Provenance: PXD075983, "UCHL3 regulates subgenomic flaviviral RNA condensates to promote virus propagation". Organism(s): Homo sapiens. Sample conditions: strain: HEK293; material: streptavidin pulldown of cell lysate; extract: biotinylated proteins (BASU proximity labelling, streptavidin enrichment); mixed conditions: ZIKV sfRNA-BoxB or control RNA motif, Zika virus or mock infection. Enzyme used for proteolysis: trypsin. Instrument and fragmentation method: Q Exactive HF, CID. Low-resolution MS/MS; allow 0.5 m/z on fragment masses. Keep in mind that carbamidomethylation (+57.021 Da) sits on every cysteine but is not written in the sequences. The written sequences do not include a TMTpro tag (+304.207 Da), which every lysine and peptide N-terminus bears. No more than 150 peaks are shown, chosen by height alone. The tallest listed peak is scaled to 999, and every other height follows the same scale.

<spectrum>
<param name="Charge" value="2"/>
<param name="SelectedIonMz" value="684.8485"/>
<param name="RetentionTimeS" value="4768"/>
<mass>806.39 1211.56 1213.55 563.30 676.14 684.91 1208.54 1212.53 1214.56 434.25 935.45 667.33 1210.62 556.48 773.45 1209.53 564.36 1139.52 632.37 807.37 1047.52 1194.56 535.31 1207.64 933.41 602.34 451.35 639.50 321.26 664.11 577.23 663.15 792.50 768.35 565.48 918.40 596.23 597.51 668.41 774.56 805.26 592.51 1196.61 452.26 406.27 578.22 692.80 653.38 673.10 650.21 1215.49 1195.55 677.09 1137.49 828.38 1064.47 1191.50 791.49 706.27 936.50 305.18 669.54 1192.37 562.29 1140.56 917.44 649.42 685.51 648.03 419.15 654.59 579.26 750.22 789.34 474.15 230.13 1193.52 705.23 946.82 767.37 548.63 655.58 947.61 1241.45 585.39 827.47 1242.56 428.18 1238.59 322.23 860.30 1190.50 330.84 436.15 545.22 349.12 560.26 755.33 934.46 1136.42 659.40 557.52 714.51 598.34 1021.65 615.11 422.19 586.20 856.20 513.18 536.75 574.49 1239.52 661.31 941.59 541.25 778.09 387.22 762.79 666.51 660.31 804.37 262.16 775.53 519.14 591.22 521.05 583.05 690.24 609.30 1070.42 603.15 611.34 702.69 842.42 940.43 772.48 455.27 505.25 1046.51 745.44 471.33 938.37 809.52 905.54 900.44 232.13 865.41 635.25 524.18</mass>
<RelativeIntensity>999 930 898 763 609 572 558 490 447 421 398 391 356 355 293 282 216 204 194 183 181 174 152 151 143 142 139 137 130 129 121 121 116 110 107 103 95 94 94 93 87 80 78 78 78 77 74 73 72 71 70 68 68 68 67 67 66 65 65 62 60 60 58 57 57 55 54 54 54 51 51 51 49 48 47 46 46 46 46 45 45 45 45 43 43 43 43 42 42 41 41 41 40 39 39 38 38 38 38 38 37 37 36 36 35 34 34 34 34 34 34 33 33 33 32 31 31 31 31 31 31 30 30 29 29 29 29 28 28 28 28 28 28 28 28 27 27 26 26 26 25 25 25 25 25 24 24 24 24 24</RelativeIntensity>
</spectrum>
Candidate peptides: {"EEPLCNFR": "firm, 99%"}
Elemental formula: C53[13C]7H94N14[15N]2O18S; Error: -0.3 ppm; Intensity explained: 33%; Backbone bonds with an ion: 6 of 7; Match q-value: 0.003; Organism: Homo sapiens
Matched peaks: y2-NH3 at 305.18, y2 at 322.23, a1 at 406.27, y3-NH3 at 419.15, b1 at 434.25, y3 at 436.15, a2 at 535.31, b2 at 563.30, b2 isotope at 564.36, y4 at 596.23, a3 at 632.37, precursor-H2O 2+ at 676.14, b4 at 773.45, b4 isotope at 774.56, y6-NH3 at 789.34, y6 at 806.39, y6 isotope at 807.37, y7-H2O at 917.44, y7-NH3 at 918.40, b5 at 933.41, b5 isotope at 934.46, y7 at 935.45, y7 isotope at 936.50, b6 at 1047.52, b7 at 1194.56, b7 isotope at 1195.55